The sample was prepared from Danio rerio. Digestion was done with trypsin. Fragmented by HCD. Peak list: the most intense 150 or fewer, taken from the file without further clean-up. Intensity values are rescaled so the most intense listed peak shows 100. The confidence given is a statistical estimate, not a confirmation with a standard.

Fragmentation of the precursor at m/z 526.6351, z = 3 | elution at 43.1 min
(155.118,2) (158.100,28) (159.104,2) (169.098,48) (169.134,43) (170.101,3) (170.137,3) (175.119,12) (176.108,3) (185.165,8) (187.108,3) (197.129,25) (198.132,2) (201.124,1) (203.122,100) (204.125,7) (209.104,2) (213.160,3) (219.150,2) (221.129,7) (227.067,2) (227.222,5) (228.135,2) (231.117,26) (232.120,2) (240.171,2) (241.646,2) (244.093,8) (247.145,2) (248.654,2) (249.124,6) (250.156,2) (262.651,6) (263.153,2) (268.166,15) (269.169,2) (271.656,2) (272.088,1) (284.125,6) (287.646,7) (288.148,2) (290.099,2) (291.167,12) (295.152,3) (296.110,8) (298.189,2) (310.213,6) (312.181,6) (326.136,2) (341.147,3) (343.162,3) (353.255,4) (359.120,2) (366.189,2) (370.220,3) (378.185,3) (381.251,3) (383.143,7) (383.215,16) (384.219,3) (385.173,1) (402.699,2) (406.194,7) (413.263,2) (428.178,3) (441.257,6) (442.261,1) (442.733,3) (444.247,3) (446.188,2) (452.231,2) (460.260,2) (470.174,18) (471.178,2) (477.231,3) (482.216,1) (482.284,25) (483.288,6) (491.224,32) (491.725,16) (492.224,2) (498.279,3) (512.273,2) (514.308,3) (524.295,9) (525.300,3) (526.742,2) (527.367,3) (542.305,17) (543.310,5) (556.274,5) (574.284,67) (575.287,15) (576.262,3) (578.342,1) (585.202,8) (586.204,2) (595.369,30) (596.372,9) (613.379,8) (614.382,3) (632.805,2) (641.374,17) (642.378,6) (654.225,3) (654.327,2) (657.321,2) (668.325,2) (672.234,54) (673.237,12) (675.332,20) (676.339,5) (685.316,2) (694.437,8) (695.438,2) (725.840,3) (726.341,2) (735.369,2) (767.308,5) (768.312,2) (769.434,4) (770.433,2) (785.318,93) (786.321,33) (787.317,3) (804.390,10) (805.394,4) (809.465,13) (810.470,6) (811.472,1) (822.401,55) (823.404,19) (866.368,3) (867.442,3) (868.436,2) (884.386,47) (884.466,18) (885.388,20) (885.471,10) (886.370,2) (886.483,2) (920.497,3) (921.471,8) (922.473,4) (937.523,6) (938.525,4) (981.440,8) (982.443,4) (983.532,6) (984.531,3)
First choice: RVNATVQDVLVAHR
Confidence: 99%
PTMs: none
Calculated mass: 1576.8798 Da
Mass error: +2.3 ppm
Bond coverage: 11 of 13
Residues the ladder does not order: R1-N3
Fragment annotation: [(175.119, "y1"), (241.646, "y4^2+"), (262.651, "b5-H2O^2+"), (263.153, "b5-H2O^2+ 13C"), (271.656, "b5^2+"), (295.152, "y2-NH3"), (298.189, "y5^2+"), (312.181, "y2"), (343.162, "int. VQD"), (366.189, "y3-NH3"), (370.220, "b3"), (383.215, "y3"), (384.219, "y3 13C"), (413.263, "a4"), (441.257, "b4"), (442.261, "b4 13C"), (442.733, "b8^2+"), (460.260, "y8-H2O^2+"), (482.284, "y4"), (483.288, "y4 13C"), (514.308, "a5"), (524.295, "b5-H2O"), (525.300, "b5-H2O 13C"), (542.305, "b5"), (543.310, "b5 13C"), (578.342, "y5-NH3"), (595.369, "y5"), (596.372, "y5 13C"), (613.379, "a6"), (614.382, "a6 13C"), (641.374, "b6"), (642.378, "b6 13C"), (694.437, "y6"), (695.438, "y6 13C"), (769.434, "b7"), (770.433, "b7 13C"), (809.465, "y7"), (810.470, "y7 13C"), (811.472, "y7 13C2"), (867.442, "b8-NH3"), (884.466, "b8"), (885.471, "b8 13C"), (920.497, "y8-NH3"), (937.523, "y8"), (938.525, "y8 13C"), (983.532, "b9"), (984.531, "b9 13C")]
Probable second peptide in the scan: MVFTPADGSK [z=2] - b2 231.117, y3 291.167, b3 378.185, y4 406.194, y5 477.231, y6 574.284, y7 675.332, y8 822.401, y9 921.471